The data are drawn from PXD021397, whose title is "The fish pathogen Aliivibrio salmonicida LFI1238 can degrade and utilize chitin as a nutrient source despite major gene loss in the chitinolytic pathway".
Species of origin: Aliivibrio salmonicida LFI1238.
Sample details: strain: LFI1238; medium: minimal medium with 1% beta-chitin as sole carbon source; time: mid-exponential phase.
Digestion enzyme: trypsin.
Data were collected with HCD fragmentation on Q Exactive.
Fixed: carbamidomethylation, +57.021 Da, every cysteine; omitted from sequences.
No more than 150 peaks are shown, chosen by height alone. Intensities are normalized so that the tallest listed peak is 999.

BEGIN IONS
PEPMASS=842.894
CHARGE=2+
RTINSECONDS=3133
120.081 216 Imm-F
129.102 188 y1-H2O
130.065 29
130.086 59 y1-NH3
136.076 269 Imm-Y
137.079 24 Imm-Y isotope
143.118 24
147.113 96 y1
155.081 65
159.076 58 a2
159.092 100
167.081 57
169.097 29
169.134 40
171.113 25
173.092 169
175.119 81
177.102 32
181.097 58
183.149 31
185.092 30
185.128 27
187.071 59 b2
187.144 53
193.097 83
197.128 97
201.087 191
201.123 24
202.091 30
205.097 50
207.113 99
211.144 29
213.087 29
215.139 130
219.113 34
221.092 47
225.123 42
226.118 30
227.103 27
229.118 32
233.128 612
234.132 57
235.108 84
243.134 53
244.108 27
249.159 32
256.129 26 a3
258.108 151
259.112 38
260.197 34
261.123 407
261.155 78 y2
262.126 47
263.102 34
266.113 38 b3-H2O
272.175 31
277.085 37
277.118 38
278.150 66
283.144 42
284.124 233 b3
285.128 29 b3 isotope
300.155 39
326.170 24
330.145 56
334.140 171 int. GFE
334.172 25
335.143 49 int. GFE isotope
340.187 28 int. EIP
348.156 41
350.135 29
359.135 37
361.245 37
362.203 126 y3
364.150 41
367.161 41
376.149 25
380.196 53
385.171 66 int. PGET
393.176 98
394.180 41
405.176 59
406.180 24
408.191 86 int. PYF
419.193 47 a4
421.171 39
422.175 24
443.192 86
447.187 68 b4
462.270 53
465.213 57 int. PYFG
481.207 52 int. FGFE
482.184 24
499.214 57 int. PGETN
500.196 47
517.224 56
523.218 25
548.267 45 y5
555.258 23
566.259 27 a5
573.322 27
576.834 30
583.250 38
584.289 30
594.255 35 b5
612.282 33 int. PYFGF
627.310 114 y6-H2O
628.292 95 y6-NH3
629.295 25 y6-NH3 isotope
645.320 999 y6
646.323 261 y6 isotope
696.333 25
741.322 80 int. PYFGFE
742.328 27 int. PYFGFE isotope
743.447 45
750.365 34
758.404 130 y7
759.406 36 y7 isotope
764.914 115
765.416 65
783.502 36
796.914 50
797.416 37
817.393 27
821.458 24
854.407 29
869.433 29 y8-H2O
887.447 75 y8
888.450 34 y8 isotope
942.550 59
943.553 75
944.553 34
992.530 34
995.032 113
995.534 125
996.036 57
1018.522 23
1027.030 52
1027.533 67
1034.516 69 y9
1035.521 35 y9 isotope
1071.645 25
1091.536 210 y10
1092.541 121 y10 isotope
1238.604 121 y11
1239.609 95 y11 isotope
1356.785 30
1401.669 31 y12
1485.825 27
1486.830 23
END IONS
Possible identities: {"DAPYFGFEIPGETNK": 0.99}
PTMs: none
Calculated monoisotopic mass: 1683.7781 Da
Share of listed intensity explained: 45%
Bond coverage: 12 of 14
Source protein: Methionine--tRNA ligase (metG, B6EIY5)
Protein positions: 235-249
Observed mass: 1683.773 Da
Order not shown by the fragments: D1-A2, G11-E12